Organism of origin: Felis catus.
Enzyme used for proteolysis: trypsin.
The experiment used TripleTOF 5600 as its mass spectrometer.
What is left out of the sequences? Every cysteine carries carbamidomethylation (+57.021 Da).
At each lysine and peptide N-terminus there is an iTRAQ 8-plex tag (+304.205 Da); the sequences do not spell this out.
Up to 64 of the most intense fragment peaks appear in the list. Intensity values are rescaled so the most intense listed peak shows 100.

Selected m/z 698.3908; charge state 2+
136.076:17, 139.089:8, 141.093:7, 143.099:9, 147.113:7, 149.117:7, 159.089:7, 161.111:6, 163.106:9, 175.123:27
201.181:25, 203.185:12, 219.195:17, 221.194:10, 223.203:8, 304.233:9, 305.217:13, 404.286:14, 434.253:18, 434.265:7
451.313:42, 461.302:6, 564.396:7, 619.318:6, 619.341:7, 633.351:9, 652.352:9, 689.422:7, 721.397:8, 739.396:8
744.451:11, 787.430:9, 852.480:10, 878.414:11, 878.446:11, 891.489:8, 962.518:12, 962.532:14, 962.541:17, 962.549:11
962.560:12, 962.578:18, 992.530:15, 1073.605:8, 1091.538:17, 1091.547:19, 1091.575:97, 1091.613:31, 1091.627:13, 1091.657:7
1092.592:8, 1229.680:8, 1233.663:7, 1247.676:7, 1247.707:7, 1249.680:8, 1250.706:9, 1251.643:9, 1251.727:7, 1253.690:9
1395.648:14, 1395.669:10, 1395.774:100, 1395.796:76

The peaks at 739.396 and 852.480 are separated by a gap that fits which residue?
Between the peaks lies a gap of 113.084, matching leucine or isoleucine (L/I), for which the residue mass is 113.084.

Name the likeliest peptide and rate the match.
1. EAFSLAQGLR, confident, 99%

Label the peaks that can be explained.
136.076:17 [?], 139.089:8 [?], 141.093:7 [?], 143.099:9 [?], 147.113:7 [?], 149.117:7 [?], 159.089:7 [?], 161.111:6 [?], 163.106:9 [?], 175.123:27 [?]
201.181:25 [?], 203.185:12 [?], 219.195:17 [?], 221.194:10 [?], 223.203:8 [?], 304.233:9 [?], 305.217:13 [?], 404.286:14 [?], 434.253:18 [b1], 434.265:7 [?]
451.313:42 [?], 461.302:6 [?], 564.396:7 [?], 619.318:6 [?], 619.341:7 [?], 633.351:9 [?], 652.352:9 [b3], 689.422:7 [?], 721.397:8 [?], 739.396:8 [b4]
744.451:11 [y7], 787.430:9 [?], 852.480:10 [b5], 878.414:11 [?], 878.446:11 [?], 891.489:8 [y8], 962.518:12 [?], 962.532:14 [?], 962.541:17 [y9], 962.549:11 [?]
962.560:12 [?], 962.578:18 [?], 992.530:15 [?], 1073.605:8 [?], 1091.538:17 [?], 1091.547:19 [?], 1091.575:97 [b8-NH3], 1091.613:31 [?], 1091.627:13 [?], 1091.657:7 [?]
1092.592:8 [?], 1229.680:8 [?], 1233.663:7 [?], 1247.676:7 [?], 1247.707:7 [?], 1249.680:8 [?], 1250.706:9 [?], 1251.643:9 [?], 1251.727:7 [?], 1253.690:9 [?]
1395.648:14 [?], 1395.669:10 [?], 1395.774:100 [?], 1395.796:76 [p]

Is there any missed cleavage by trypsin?
None present.

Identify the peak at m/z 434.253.
m/z 434.253 is assigned as b1, that is, the first residue (E), charge 1+.